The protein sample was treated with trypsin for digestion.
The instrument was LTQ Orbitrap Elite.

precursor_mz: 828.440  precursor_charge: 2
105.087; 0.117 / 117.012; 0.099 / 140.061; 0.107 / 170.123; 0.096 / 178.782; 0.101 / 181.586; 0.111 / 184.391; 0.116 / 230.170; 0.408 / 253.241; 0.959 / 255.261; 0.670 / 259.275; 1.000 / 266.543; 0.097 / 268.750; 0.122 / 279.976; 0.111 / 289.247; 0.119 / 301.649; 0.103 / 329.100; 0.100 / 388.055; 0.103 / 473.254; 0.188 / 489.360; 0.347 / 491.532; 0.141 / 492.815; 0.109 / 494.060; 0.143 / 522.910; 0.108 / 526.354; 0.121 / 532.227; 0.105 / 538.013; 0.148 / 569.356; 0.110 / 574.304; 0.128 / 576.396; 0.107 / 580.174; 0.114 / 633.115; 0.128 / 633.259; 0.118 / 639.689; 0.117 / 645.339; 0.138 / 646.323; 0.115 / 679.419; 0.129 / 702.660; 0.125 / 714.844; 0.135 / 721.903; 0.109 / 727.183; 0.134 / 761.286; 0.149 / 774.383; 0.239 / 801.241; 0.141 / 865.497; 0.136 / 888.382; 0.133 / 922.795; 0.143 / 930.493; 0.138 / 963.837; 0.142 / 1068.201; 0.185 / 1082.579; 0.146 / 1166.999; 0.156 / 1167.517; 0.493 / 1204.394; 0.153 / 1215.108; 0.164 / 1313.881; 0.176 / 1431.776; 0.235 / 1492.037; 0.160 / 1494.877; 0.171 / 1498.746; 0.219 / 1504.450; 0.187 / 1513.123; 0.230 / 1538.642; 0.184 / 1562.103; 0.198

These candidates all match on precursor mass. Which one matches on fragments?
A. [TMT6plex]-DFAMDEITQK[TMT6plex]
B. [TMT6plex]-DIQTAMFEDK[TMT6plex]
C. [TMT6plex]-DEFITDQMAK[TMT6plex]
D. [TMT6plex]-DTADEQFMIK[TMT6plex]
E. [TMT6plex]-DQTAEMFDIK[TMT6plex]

Candidate E: [TMT6plex]-DQTAEMFDIK[TMT6plex].

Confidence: 98%
Fragment assignments: 489.36 y2; 1082.58 y7; 473.25 b2; 574.30 b3; 645.34 b4; 774.38 b5; 1167.52 b8; 230.17 cleaved tag